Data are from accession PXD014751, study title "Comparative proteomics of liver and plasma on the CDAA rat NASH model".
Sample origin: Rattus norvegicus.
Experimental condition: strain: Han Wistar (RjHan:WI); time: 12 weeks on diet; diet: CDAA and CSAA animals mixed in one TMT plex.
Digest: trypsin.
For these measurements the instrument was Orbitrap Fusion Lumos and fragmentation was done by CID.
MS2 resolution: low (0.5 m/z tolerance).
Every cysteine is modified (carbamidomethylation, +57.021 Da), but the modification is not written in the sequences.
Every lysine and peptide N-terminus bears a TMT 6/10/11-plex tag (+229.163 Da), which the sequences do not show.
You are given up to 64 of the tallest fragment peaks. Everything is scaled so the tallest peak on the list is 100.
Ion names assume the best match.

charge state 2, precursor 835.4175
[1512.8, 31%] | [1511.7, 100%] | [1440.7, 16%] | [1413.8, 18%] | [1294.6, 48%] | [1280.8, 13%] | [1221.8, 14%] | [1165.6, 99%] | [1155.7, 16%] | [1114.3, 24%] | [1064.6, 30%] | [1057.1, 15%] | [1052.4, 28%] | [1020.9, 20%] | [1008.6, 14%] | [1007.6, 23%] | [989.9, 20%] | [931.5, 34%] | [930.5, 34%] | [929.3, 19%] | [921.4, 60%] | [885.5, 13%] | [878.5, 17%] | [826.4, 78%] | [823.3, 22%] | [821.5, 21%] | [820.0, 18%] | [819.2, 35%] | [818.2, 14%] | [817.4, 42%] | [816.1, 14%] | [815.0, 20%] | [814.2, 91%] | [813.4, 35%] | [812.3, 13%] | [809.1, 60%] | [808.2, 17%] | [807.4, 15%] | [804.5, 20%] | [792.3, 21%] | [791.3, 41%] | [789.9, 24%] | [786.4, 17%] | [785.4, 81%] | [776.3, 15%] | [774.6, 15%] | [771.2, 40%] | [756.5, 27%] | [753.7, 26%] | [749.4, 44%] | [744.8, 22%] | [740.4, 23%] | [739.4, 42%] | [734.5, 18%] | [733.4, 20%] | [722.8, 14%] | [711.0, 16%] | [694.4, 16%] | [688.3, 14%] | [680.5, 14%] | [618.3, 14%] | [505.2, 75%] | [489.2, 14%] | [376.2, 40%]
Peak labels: 376.2 y1+, 505.2 b2+ or y2+, 618.3 y3+, 749.4 y4+, 826.4 precursor-H2O++, 878.5 y5+, 921.4 b5+, 1052.4 b6+, 1064.6 y6+, 1165.6 y7+, 1280.8 y8+, 1294.6 b8+
Call: CDTWEMLEK
Assignment confidence: high, 99%
Could also be: none found
Modified residues: only the fixed ones | Elemental formula: C67[13C]8H118N14[15N]2O22S2 | Calculated mass: 1668.8257 Da | Error: -3.1 ppm | Backbone bonds with an ion: 7 of 8 | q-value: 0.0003 | Measured neutral mass: 1668.820 Da | Cleavage: one end was not made by the enzyme